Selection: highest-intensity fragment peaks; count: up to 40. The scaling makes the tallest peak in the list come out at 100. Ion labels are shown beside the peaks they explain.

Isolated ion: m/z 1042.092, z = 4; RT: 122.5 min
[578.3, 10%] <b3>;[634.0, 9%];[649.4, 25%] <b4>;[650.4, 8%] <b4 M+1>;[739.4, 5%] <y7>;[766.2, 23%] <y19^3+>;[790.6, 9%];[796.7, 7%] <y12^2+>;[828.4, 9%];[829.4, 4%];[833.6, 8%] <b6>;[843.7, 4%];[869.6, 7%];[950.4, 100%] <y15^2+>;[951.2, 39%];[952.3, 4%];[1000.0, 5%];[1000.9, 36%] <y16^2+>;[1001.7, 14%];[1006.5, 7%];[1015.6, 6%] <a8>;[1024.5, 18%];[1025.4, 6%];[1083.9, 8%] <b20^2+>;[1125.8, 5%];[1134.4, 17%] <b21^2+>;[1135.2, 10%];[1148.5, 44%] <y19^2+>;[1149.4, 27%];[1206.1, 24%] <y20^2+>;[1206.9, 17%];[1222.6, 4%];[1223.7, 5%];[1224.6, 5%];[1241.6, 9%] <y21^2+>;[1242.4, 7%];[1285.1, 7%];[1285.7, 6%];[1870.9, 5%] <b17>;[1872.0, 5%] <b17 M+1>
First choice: (tmtpro)-DSAAPSPIPAADSLSADPVVTPPLPLPLK(tmtpro)PGEPALR (strong, 90%)
PTMs: a TMTpro tag on the N-terminus and a TMTpro tag on K29; Intensity explained: 60%; Taxon: Rattus norvegicus; Neutral mass: 4164.339 Da; Order not shown by the fragments: D1-A3, P5-S6, P7-S15, P18-V20, P22-L24, P25-K29, P30-R36

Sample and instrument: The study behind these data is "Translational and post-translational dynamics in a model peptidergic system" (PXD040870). Sample species: Rattus norvegicus. Tissue lysed, trypsin digested, TMTpro 16-plex labelled and pooled; high pH reversed-phase fractionation (20 fractions) or TiO2/FeNTA phosphopeptide enrichment; nano-LC Orbitrap Fusion Lumos, SPS-MS3. The sample: strain: Sprague Dawley; material: supraoptic nucleus (neuronal cell bodies); group: treatments mixed within TMT plex: control and 48 h water deprivation; fraction: 13. Protein cleavage by trypsin. MS instrument: Orbitrap Fusion Lumos | fragmentation: CID. Fragments were measured at unit resolution, so match them within 0.5 m/z.